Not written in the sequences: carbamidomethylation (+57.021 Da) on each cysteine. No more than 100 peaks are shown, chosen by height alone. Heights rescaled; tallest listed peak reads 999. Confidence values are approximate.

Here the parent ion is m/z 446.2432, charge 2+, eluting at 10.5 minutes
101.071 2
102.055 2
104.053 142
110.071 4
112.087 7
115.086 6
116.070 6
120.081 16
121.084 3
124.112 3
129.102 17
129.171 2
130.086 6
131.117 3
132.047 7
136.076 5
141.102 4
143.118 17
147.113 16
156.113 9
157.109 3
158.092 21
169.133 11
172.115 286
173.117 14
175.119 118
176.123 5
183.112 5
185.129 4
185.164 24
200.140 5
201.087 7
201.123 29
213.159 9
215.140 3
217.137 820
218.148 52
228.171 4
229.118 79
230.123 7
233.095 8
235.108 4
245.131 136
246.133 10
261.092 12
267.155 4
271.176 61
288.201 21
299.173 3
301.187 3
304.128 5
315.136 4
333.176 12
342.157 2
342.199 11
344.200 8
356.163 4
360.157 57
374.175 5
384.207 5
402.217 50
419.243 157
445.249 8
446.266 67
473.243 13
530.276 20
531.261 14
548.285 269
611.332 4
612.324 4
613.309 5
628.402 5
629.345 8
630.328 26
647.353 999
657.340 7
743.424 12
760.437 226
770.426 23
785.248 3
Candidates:
- MIVEMLR (near certain)
Mass error: +0.1 ppm
Backbone bonds with an ion: 6 of 6
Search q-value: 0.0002
Order taken from the database: none
Assigned peaks: 102.06 [immonium E]; 104.05 [immonium M]; 112.09 [immonium R-NH3]; 157.11 [y1-H2O]; 158.09 [y1-NH3]; 175.12 [y1]; 176.12 [y1 isotope]; 185.16 [int(IV-CO)]; 201.12 [int(VE-CO)]; 213.16 [int(IV)]; 217.14 [a2]; 229.12 [int(VE)]; 230.12 [int(VE) isotope]; 233.10 [int(EM-CO)]; 245.13 [b2]; 246.13 [b2 isotope]; 261.09 [int(EM)]; 271.18 [y2-NH3]; 288.20 [y2]; 342.20 [int(IVE)]; 344.20 [b3]; 356.16 [int(EML-H2O)]; 360.16 [int(VEM)]; 374.18 [int(EML)]; 402.22 [y3-NH3]; 419.24 [y3]; 445.25 [a4]; 473.24 [b4]; 530.28 [y4-H2O]; 531.26 [y4-NH3]; 548.29 [y4]; 629.35 [y5-H2O]; 630.33 [y5-NH3]; 647.35 [y5]; 760.44 [y6]

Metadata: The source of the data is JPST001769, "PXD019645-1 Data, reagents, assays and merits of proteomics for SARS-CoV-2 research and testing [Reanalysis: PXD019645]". Proteins were subjected to digestion with trypsin. Acquisition instrument: Orbitrap Fusion Lumos.